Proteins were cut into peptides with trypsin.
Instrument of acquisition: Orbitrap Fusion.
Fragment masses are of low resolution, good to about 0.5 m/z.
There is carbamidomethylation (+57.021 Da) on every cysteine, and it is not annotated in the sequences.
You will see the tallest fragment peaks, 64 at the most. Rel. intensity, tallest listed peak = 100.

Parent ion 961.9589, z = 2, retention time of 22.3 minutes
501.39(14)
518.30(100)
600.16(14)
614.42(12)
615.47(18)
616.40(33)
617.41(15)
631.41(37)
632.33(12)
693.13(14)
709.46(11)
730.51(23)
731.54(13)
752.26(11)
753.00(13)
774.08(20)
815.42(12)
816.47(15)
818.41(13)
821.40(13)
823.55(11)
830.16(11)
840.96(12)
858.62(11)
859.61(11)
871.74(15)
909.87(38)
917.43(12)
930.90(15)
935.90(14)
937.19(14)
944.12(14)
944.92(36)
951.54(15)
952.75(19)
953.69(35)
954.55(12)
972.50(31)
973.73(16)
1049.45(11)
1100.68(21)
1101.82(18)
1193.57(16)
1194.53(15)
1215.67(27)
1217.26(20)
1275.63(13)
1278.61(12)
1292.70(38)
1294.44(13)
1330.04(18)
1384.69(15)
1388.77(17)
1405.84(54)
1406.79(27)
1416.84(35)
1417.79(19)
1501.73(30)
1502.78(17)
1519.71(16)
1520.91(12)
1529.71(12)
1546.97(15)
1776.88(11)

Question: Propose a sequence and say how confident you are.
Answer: TYIESNDQNQVINEQK
How sure: high

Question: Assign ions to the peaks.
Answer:
m/z 501.39: y4-NH3
m/z 518.30: y4
m/z 614.42: y5-NH3
m/z 631.41: y5
m/z 632.33: y5 isotope
m/z 730.51: y6
m/z 731.54: y6 isotope
m/z 823.55: b7
m/z 830.16: y14^2+
m/z 858.62: y7
m/z 951.54: b8
m/z 972.50: y8
m/z 1100.68: y9
m/z 1101.82: y9 isotope
m/z 1193.57: b10
m/z 1194.53: b10 isotope
m/z 1215.67: y10
m/z 1275.63: b11-NH3
m/z 1292.70: b11
m/z 1388.77: b12-NH3
m/z 1405.84: b12
m/z 1406.79: b12 isotope
m/z 1416.84: y12
m/z 1417.79: y12 isotope
m/z 1501.73: b13-H2O
m/z 1519.71: b13
m/z 1776.88: b15

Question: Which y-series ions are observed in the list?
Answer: y4, y5, y6, y7, y8, y9, y10, y12 and y14.

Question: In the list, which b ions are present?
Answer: b7, b8, b10, b11, b12, b13 and b15.